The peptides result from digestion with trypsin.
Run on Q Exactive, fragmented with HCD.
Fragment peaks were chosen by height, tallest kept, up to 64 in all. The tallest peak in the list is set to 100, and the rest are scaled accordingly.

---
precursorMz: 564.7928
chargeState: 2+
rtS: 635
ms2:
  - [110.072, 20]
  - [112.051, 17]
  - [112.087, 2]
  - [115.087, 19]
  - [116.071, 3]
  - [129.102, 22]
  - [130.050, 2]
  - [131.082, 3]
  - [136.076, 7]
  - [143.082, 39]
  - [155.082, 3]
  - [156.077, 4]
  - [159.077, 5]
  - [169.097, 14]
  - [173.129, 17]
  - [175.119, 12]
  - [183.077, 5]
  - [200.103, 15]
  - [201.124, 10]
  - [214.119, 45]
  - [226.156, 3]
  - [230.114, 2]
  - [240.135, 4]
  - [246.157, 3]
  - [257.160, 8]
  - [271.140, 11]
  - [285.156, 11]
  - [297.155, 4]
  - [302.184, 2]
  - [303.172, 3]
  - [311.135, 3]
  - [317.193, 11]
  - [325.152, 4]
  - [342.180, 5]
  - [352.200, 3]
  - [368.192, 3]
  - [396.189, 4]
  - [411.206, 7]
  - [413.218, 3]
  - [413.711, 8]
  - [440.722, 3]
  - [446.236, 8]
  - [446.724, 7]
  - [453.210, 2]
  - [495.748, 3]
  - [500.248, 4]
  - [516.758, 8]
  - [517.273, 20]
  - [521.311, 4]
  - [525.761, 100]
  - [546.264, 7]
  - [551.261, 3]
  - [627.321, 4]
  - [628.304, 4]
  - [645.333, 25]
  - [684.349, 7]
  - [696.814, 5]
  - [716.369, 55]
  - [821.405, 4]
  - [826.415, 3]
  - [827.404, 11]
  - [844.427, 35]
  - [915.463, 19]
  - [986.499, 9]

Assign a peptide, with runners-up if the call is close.
AAAAQAQAEAAR
Match probability: 0.99

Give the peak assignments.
{"716.369": "y7", "214.119": "b3", "143.082": "b2", "844.427": "y8", "645.333": "y6", "517.273": "y5", "115.087": "a2", "915.463": "y9", "200.103": "internal AQ", "175.119": "y1", "285.156": "b4", "317.193": "y3", "271.140": "internal AAQ", "827.404": "y8-NH3", "986.499": "y10", "413.711": "y8-H2O++", "257.160": "a4", "446.236": "y4", "342.180": "internal AAAQ", "500.248": "y5-NH3", "628.304": "y6-NH3", "396.189": "b5-NH3", "627.321": "y6-H2O", "246.157": "y2", "826.415": "y8-H2O", "413.218": "b5", "112.087": "imm. R-NH3"}

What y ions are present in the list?
y1, y2, y3, y4, y5, y6, y7, y8, y9 and y10.

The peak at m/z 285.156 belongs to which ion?
At m/z 285.156 the ion is b4, which denotes the first 4 residues (AAAA), charge 1+.

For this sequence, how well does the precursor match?
Calc. m/z 564.7914, error +2.4 ppm.

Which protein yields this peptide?
40S ribosomal protein S3 (BJF96_g4548, A0A2J8CNG2), residues 234 to 245.